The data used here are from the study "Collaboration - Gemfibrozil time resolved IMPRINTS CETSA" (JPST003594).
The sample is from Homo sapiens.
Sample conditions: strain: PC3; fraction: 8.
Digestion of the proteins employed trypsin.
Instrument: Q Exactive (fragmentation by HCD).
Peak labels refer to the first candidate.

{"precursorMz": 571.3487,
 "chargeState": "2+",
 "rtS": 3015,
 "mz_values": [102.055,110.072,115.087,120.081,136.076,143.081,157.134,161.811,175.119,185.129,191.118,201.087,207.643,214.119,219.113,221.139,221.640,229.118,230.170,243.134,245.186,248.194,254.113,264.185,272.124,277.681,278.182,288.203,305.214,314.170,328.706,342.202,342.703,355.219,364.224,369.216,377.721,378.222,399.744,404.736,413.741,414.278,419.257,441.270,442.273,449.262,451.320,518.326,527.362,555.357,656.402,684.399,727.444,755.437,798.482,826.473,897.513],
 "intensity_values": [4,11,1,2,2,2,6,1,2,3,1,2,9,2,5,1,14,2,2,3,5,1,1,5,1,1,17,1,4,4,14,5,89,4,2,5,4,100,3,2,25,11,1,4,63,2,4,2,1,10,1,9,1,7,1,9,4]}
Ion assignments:
245.186	y2
442.273	b1
555.357	b2
684.399	b3
755.437	b4
378.222	b4++
826.473	b5
413.741	b5++
897.513	b6
449.262	b6++
369.216	b4-H2O++
404.736	b5-H2O++
414.278	a1
527.362	a2
656.402	a3
727.444	a4
798.482	a5
115.087	AA-CO internal
143.081	AA internal
157.134	AL-CO internal
185.129	AL internal
201.087	EA internal
214.119	AAA internal
243.134	LE internal
254.113	EAA-H2O internal
272.124	EAA internal
314.170	LEA internal
102.055	imm E
110.072	imm H
305.214	cleaved tag
Best candidate: [TMTpro]-HLEAAALL
Confidence: good
Also possible: none close
Formula: C46[13C]7H89N11[15N]2O14
Calculated monoisotopic mass: 1140.6827 Da
Precursor error: +0.1 ppm
Share of listed intensity explained: 60%
Backbone bonds with an ion: 6 of 7
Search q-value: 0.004
Source protein: tRNA (adenine(58)-N(1))-methyltransferase non-catalytic subunit TRM6 (TRMT6, Q9UJA5)
Observed mass: 1140.683 Da
Cleavage: one end was not made by the enzyme
Residues the ladder does not order: none